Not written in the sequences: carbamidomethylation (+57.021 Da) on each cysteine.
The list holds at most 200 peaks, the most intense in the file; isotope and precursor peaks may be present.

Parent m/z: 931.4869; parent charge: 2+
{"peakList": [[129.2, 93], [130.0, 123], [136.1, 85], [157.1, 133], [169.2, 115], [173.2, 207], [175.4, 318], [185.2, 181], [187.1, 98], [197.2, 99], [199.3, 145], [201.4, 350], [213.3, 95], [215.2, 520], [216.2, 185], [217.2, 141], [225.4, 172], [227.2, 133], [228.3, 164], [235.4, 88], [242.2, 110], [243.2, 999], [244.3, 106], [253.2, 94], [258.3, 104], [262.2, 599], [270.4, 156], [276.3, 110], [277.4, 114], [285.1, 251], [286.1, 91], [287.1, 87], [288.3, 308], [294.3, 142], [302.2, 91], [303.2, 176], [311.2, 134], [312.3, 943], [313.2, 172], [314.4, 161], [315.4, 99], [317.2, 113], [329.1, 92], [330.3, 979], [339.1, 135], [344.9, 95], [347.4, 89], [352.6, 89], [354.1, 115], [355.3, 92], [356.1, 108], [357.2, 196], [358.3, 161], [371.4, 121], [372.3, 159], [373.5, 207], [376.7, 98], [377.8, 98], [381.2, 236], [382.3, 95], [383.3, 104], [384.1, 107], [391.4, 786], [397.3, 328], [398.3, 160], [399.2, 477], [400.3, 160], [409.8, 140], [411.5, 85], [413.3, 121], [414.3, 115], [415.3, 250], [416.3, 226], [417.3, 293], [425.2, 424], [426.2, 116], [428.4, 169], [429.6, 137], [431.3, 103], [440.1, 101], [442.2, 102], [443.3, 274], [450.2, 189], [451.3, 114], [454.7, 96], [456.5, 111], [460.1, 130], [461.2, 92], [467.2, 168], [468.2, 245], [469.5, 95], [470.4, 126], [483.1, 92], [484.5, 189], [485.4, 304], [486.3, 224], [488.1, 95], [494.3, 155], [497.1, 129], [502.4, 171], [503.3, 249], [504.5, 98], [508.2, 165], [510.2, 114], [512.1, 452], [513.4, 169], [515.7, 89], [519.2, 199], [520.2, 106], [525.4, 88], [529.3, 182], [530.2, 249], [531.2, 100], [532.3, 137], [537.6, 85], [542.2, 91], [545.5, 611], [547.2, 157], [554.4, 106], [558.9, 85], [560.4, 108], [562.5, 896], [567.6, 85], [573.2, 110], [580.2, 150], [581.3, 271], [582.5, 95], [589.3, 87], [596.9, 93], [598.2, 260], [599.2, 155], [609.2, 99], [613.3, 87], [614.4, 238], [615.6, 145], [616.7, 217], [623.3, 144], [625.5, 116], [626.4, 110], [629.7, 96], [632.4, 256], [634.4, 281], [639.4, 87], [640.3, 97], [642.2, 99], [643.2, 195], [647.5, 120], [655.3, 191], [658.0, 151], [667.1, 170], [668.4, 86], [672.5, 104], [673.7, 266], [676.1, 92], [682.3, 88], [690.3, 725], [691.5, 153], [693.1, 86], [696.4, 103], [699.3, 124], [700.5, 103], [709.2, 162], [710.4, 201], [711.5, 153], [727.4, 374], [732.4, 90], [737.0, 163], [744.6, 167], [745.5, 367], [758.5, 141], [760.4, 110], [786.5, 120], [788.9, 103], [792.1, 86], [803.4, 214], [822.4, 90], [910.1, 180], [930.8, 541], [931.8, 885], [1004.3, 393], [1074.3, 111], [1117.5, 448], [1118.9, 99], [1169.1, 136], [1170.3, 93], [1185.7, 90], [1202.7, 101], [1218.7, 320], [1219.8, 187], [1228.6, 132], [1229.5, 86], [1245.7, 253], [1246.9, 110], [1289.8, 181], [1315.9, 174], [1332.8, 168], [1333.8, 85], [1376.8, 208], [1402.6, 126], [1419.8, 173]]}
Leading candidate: IESLSSQLSNLQK[+43.0058]ESR
P(correct): 90%
Calculated mass: 1860.9541 Da | Backbone bonds with an ion: 13 of 15 | Source protein: Lamin-B1 (Lmnb1, P14733) | Protein's organism: Mus musculus | Measured neutral mass: 1860.959 Da | Order taken from the database: I1-E2, S9-N10
Marked peaks: 175.4 [y1], 215.2 [a2], 243.2 [b2], 262.2 [y2], 302.2 [a3], 312.3 [b3-H2O], 330.3 [b3], 391.4 [y3], 425.2 [b4-H2O], 426.2 [b4-H2O M+1], 443.3 [b4], 502.4 [a5], 562.5 [y4], 690.3 [y5], 691.5 [y5 M+1], 727.4 [b7-H2O], 745.5 [b7], 803.4 [y6], 1004.3 [y8], 1117.5 [y9], 1245.7 [y10], 1246.9 [y10 M+1], 1332.8 [y11], 1333.8 [y11 M+1], 1419.8 [y12]

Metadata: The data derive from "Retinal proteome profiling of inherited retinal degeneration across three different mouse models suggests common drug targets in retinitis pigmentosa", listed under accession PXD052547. The sample material stems from Mus musculus. The sample: material: retina; genotype: RhoP23H/WT heterozygous; health: retinitis pigmentosa model (autosomal dominant). enzyme=trypsin. Mass spectrometer Orbitrap Fusion Lumos, fragmentation HCD. MS2 resolution: low (0.5 m/z tolerance).